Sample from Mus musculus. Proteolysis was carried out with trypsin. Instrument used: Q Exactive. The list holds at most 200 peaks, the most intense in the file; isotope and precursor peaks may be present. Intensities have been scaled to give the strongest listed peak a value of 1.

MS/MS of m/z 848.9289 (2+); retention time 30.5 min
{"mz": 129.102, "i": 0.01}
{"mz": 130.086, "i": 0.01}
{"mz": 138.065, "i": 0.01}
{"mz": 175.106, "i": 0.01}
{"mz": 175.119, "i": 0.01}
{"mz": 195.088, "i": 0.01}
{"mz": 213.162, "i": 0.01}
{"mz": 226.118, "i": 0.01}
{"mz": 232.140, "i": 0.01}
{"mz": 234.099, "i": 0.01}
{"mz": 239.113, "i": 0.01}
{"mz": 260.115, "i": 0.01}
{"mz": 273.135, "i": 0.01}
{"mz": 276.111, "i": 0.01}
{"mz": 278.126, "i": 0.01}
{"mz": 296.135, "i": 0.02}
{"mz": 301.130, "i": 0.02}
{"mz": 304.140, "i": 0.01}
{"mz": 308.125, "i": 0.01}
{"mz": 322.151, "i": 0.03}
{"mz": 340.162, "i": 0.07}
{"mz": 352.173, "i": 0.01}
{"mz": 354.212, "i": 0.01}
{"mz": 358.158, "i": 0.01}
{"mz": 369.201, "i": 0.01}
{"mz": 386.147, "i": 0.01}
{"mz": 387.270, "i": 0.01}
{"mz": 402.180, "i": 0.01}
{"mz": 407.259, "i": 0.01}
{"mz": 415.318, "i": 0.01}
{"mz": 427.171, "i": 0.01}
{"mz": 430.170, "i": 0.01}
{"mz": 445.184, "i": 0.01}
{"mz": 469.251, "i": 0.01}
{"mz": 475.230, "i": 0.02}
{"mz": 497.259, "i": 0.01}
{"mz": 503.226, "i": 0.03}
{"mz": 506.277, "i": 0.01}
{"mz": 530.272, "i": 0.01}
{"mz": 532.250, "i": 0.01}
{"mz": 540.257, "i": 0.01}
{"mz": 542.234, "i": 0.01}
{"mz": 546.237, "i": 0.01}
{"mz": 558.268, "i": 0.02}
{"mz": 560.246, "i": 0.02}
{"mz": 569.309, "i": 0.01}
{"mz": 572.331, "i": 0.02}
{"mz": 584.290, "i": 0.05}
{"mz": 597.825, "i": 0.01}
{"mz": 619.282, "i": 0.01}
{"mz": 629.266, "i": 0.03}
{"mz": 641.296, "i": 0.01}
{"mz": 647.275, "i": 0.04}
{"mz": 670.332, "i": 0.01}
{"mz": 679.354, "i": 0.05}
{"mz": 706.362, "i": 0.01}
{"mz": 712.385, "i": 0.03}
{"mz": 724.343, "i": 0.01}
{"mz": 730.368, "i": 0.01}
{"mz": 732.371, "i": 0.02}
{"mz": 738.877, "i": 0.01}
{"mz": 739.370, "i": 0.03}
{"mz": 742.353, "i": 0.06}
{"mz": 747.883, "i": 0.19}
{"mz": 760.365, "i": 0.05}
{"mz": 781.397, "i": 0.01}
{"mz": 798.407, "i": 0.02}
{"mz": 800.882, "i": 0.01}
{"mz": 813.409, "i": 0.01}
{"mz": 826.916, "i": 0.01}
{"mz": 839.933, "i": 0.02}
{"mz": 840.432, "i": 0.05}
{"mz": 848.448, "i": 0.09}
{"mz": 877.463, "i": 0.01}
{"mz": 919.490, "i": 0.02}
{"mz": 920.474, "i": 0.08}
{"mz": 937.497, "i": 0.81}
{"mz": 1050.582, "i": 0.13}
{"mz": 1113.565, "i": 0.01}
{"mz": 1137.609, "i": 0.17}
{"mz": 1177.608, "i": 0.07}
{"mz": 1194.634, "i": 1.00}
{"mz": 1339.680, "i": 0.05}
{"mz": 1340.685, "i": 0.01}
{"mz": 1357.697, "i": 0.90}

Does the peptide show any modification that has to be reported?
No modifications to list.

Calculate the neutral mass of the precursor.
From (m/z − 1.00728) × 2 we get 1695.843 Da.

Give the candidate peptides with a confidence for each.
  TTHYGSLPQKSQHGR (0.99)

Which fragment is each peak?
175.119 -> y1; 232.140 -> y2; 369.201 -> y3; 497.259 -> y4; 584.290 -> y5; 712.385 -> y6; 937.497 -> y8; 469.251 -> y8++; 1050.582 -> y9; 1137.609 -> y10; 569.309 -> y10++; 1194.634 -> y11; 597.825 -> y11++; 1357.697 -> y12; 679.354 -> y12++; 747.883 -> y13++; 798.407 -> y14++; 340.162 -> b3; 503.226 -> b4; 560.246 -> b5; 647.275 -> b6; 760.365 -> b7; 1113.565 -> b10; 352.173 -> y3-NH3; 919.490 -> y8-H2O; 920.474 -> y8-NH3; 1177.608 -> y11-NH3; 1339.680 -> y12-H2O; 738.877 -> y13-H2O++; 739.370 -> y13-NH3++; 322.151 -> b3-H2O; 542.234 -> b5-H2O; 629.266 -> b6-H2O; 742.353 -> b7-H2O; 175.106 -> a2; 475.230 -> a4; 532.250 -> a5; 619.282 -> a6; 732.371 -> a7; 839.933 -> prec-H2O++; 195.088 -> int. HG; 226.118 -> int. PQ; 239.113 -> int. TH; 273.135 -> int. HY-CO; 301.130 -> int. HY; 308.125 -> int. YGS; 354.212 -> int. PQK; 402.180 -> int. THY; 445.184 -> int. HYGS; 706.362 -> int. PQKSQH; 1340.685 -> y12-H2O 13C

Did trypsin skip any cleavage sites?
1 left uncut: after K10.

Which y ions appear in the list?
y1, y2, y3, y4, y5, y6, y8, y9, y10, y11, y12, y13 and y14.

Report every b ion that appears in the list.
b3, b4, b5, b6, b7 and b10.